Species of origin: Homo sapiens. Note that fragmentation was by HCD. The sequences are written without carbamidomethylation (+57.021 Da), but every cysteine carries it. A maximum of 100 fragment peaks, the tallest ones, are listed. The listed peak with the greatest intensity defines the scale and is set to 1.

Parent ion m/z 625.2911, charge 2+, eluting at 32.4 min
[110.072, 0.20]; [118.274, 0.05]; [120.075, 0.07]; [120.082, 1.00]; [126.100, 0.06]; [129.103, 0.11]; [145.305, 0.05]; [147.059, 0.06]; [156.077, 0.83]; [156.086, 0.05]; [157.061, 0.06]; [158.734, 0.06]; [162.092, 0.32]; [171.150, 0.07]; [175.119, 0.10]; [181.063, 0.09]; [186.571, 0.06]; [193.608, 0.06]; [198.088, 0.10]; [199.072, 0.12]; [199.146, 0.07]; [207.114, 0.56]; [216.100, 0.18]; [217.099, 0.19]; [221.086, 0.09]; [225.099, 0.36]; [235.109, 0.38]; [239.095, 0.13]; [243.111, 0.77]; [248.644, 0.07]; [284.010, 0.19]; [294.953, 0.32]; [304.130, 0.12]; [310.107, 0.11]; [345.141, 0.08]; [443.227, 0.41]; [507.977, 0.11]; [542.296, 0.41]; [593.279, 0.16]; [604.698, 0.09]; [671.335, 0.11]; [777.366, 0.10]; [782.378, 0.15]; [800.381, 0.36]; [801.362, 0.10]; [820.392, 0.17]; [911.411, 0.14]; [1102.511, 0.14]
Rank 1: FSSQEEVSLSH - firm, 99%
Modifications: none | Chemical formula: C53H80N14O21 | Theoretical neutral mass: 1248.5622 Da | Precursor mass error: +4.3 ppm | From protein: Transforming growth factor beta activator LRRC32 (LRRC32, Q14392) | Residues: 602-612 | Order taken from the database: S3-Q4, S8-L9
Assignments: F immonium (120.082); y1 (156.077); y2 (243.111); a2 (207.114); y5 (542.296); y4 (443.227); b2 (235.109); y7 (800.381); y2-H2O (225.099); H immonium (110.072); b2-H2O (217.099); SQ internal (216.100); y7-H2O (782.378); y8-NH3 (911.411); y10 (1102.511); b3-H2O (304.130); y6 (671.335); SQ-H2O internal (198.088); SQE internal (345.141)